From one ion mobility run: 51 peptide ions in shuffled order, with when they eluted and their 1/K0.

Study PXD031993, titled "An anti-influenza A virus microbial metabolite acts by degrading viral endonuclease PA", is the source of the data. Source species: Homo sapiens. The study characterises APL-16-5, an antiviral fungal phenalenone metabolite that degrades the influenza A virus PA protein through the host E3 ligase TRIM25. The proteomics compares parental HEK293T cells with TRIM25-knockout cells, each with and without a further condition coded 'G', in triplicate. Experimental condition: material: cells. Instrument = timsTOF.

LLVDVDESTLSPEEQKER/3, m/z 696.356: 43.1 min, 1/K0 0.961
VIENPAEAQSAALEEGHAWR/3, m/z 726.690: 43.4 min, 1/K0 0.994
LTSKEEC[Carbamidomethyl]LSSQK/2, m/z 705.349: 7.5 min, 1/K0 1.012
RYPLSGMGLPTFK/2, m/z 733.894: 54.9 min, 1/K0 1.014
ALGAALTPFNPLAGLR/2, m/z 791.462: 80.8 min, 1/K0 1.023
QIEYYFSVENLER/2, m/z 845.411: 64.6 min, 1/K0 1.089
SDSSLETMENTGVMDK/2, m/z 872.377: 36.2 min, 1/K0 1.071
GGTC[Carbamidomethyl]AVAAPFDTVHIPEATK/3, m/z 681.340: 51.0 min, 1/K0 0.969
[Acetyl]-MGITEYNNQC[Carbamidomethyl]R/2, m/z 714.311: 33.1 min, 1/K0 0.982
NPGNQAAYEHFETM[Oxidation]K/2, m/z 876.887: 18.4 min, 1/K0 1.106
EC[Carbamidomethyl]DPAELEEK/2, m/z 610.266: 16.4 min, 1/K0 0.917
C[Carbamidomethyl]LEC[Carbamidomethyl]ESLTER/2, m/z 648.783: 21.6 min, 1/K0 0.952
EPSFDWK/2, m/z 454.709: 36.0 min, 1/K0 0.791
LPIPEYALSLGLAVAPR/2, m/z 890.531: 85.8 min, 1/K0 1.122
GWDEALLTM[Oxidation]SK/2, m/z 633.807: 46.9 min, 1/K0 0.947
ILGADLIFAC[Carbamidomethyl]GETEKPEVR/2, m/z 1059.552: 62.5 min, 1/K0 1.306
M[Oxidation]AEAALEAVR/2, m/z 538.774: 32.0 min, 1/K0 0.909
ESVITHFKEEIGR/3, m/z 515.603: 36.8 min, 1/K0 0.763
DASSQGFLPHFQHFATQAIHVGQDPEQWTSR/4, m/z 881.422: 68.3 min, 1/K0 1.027
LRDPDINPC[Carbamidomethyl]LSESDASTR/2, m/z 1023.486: 29.5 min, 1/K0 1.194
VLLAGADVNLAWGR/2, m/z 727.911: 67.9 min, 1/K0 1.022
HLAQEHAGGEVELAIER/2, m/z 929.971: 26.9 min, 1/K0 1.147
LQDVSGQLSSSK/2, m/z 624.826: 16.9 min, 1/K0 0.927
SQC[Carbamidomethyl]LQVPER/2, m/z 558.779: 19.0 min, 1/K0 0.882
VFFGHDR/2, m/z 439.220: 15.3 min, 1/K0 0.826
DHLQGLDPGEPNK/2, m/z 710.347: 18.8 min, 1/K0 0.985
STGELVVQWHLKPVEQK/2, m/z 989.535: 43.4 min, 1/K0 1.209
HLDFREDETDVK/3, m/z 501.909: 18.6 min, 1/K0 0.840
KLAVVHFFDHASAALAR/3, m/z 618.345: 46.9 min, 1/K0 0.907
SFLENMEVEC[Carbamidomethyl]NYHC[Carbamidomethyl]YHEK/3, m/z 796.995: 39.6 min, 1/K0 0.959
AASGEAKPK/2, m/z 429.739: 0.4 min, 1/K0 0.793
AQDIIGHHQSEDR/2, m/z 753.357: 7.4 min, 1/K0 1.027
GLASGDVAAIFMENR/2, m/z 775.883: 67.7 min, 1/K0 1.027
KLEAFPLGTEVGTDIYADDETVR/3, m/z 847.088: 63.1 min, 1/K0 0.964
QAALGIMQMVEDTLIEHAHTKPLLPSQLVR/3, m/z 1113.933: 85.0 min, 1/K0 1.195
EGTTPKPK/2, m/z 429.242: 3.5 min, 1/K0 0.784
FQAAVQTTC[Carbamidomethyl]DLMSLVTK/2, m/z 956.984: 75.6 min, 1/K0 1.172
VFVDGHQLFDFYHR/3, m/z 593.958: 57.6 min, 1/K0 0.870
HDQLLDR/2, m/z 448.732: 10.7 min, 1/K0 0.811
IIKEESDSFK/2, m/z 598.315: 11.9 min, 1/K0 0.955
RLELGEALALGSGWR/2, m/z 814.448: 64.3 min, 1/K0 1.080
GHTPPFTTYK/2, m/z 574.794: 17.1 min, 1/K0 0.905
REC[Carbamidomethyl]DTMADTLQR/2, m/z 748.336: 15.6 min, 1/K0 1.026
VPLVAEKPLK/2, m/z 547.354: 24.0 min, 1/K0 0.922
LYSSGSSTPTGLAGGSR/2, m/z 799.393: 22.9 min, 1/K0 1.029
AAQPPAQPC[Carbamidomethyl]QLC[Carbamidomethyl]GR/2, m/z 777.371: 18.5 min, 1/K0 1.042
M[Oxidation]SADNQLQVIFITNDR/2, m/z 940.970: 62.0 min, 1/K0 1.127
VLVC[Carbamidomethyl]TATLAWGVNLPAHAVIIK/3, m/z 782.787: 77.8 min, 1/K0 1.078
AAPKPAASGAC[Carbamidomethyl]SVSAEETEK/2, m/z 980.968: 10.3 min, 1/K0 1.162
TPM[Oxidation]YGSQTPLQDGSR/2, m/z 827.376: 21.5 min, 1/K0 1.042
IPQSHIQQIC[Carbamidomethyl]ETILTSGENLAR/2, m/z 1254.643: 67.9 min, 1/K0 1.327